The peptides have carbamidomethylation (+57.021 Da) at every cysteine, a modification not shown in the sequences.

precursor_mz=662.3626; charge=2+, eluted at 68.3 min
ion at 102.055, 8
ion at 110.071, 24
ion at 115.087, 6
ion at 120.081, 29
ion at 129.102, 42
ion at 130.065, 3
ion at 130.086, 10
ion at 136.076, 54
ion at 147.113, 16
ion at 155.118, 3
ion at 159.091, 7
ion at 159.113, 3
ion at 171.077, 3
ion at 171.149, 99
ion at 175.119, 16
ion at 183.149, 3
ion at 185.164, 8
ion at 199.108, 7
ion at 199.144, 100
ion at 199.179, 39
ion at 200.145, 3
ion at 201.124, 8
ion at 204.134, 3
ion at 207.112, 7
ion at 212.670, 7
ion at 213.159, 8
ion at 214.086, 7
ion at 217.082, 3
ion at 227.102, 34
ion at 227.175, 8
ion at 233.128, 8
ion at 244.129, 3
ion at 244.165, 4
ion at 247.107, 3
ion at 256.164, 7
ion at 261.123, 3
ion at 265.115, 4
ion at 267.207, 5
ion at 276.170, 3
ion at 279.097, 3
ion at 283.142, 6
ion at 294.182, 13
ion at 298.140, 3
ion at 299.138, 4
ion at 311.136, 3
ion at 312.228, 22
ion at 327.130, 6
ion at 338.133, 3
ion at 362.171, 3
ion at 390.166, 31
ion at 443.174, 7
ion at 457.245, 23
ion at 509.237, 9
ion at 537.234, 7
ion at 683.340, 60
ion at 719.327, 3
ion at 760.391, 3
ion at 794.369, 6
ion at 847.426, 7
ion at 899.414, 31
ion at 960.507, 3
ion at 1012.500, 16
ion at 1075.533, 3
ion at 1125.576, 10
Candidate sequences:
1. VVLISEPEYFK	very high
Chemical formula: C64H98N12O18
Precursor error: -1.2 ppm
Matched intensity: 79%
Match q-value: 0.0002
Observed mass: 1322.711 Da
Residues whose order the peaks leave open: S5-E6, P7-E8
Peak labels: immonium E 102.06 | immonium F 120.08 | y1-H2O 129.10 | y1-NH3 130.09 | immonium Y 136.08 | y1 147.11 | a2 171.15 | int VL-CO 185.16 | int EP-CO 199.11 | b2 199.14 | int LI-CO 199.18 | b2 iso1 200.15 | int IS 201.12 | int VL 213.16 | int SE 217.08 | int EP 227.10 | int LI 227.18 | y2-H2O 276.17 | y2 294.18 | b3 312.23 | int PEY 390.17 | int SEPE 443.17 | y3 457.25 | int PEYF 537.23 | y5 683.34 | y6-H2O 794.37 | y7 899.41 | y8 1012.50 | y9 1125.58

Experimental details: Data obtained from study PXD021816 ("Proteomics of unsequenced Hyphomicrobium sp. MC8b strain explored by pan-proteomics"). This one is from Hyphomicrobium sp. MC8b. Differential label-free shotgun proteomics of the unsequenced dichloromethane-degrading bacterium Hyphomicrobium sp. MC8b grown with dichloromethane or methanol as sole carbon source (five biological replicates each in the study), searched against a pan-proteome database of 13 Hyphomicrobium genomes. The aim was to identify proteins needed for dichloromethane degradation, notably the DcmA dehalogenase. Sample conditions: strain: MC8b; material: cells; medium: mineral minimal medium; time: exponential phase; genome: PRJEB40967. The protease used was trypsin. The peptides were measured on Q Exactive HF.